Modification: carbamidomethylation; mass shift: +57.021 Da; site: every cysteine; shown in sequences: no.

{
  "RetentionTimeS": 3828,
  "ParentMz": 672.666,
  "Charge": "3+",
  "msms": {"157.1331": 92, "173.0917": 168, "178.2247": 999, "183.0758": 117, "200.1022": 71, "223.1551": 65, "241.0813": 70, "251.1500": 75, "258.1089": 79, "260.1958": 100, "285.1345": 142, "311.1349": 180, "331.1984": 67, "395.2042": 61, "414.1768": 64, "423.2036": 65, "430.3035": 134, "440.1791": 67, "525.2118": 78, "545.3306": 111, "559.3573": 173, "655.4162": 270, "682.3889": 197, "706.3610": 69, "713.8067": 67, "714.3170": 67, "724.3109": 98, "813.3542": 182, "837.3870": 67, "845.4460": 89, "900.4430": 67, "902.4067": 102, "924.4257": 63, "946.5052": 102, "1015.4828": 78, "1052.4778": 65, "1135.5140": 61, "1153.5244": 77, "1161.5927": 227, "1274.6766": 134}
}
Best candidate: EAQEFHLSQTYHDGLLK
Certainty: high
Molecular formula: C90H134N24O29
Matched intensity: 53%
Bond coverage: 8 of 16
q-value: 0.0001
Peaks accounted for:
- 1161.5927: y10
- 682.3889: y6
- 813.3542: b14-H2O 2+
- 311.1349: b3-H2O
- 173.0917: a2
- 285.1345: int. FH
- 1274.6766: y11
- 430.3035: y4
- 183.0758: b2-H2O
- 545.3306: y5
- 946.5052: y8
- 260.1958: y2
- 724.3109: b6-H2O
- 845.4460: y7
- 258.1089: int. QE
- 1153.5244: b10-H2O
- 251.1500: int. HL
- 200.1022: int. AQ
- 837.3870: b7-H2O
- 440.1791: b4-H2O
- 223.1551: int. HL-CO
- 1052.4778: b9-H2O
- 414.1768: int. EFH
- 924.4257: b8-H2O

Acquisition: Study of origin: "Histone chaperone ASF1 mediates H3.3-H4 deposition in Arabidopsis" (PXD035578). Species: Arabidopsis thaliana. Digest: trypsin. Fragmentation: HCD.